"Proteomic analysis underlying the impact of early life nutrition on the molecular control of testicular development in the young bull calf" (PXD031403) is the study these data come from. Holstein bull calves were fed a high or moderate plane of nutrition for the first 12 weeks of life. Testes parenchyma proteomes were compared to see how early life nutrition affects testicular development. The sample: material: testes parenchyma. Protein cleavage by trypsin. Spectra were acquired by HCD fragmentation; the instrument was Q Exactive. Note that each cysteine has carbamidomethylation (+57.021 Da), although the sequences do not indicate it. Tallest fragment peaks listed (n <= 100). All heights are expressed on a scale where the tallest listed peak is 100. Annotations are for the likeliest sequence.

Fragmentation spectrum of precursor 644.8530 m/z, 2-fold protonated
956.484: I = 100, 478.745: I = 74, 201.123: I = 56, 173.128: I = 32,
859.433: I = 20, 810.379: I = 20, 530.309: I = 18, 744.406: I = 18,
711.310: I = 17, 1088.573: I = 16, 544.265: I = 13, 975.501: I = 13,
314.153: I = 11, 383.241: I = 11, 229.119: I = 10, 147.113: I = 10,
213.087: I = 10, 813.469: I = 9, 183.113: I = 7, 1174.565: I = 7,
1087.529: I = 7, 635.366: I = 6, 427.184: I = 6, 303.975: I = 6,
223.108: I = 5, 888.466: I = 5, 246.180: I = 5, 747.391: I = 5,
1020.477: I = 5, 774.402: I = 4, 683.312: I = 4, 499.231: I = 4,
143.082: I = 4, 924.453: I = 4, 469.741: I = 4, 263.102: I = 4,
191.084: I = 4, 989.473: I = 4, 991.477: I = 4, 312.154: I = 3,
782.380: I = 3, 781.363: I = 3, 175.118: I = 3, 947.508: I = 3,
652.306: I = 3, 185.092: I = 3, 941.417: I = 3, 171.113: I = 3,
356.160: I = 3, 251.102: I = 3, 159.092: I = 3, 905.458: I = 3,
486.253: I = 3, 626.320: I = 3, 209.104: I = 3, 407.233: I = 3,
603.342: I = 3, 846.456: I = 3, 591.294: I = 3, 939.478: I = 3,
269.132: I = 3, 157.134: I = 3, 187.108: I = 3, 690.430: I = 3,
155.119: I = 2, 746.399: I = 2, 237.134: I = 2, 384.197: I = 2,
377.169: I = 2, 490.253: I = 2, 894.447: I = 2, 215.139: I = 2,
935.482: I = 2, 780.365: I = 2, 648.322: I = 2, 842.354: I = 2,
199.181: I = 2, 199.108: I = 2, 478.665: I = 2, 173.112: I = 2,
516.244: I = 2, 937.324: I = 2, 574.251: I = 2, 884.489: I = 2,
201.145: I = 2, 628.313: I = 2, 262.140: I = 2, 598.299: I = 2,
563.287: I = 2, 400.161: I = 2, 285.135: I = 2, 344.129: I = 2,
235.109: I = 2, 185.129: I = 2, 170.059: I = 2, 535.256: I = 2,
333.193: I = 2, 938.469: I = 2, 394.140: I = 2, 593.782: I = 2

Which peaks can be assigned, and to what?
147.11 y1, 262.14 y2, 377.17 y3, 490.25 y4, 603.34 y5, 888.47 y8, 975.50 y9, 1088.57 y10, 201.12 b2, 183.11 b2-H2O, 173.13 a2

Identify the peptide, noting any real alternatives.
TVISGDLLIDDK (99%)

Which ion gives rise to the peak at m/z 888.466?
m/z 888.466 is due to y8, that is, the last 8 residues (GDLLIDDK), charge 1+.